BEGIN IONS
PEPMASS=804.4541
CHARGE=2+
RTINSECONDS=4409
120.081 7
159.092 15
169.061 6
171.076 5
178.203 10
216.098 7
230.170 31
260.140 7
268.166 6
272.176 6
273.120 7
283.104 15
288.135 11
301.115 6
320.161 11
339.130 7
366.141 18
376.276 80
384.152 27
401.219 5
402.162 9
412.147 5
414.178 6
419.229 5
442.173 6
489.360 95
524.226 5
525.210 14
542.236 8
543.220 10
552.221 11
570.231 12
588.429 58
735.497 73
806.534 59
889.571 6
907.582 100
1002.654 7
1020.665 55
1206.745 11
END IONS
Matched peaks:
y1: 376.276
y2: 489.360
y3: 588.429
y4: 735.497
y5: 806.534
y6: 907.582
y7: 1020.665
y8: 1206.745
b3: 301.115
b4: 402.162
y6-H2O: 889.571
y7-H2O: 1002.654
b2-H2O: 169.061
b3-H2O: 283.104
b4-H2O: 384.152
b5-H2O: 570.231
a3: 273.120
int. NT: 216.098
int. TW-CO: 260.140
int. TW: 288.135
int. TAF: 320.161
int. TWL: 401.219
int. TAFV: 419.229
imm(F): 120.081
imm(W): 159.092
cleaved tag: 230.170
Best match: EGNTWLTAFVLK[+229.1629]
Probability correct: 99%
Modifications: a TMT 6/10/11-plex tag on K12 | Elemental formula: C73[13C]4H119N16[15N]O20 | Calculated mass: 1606.8922 Da | Precursor mass error: +0.9 ppm | Explained intensity: 86% | Bond coverage: 9 of 11 | Measured neutral mass: 1606.894 Da | Stretches of unproven order: E1-N3

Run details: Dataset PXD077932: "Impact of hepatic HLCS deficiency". Sampled organism(s): Mus musculus. Cleaved with trypsin. Spectra from Orbitrap Fusion Lumos, fragmentation method HCD.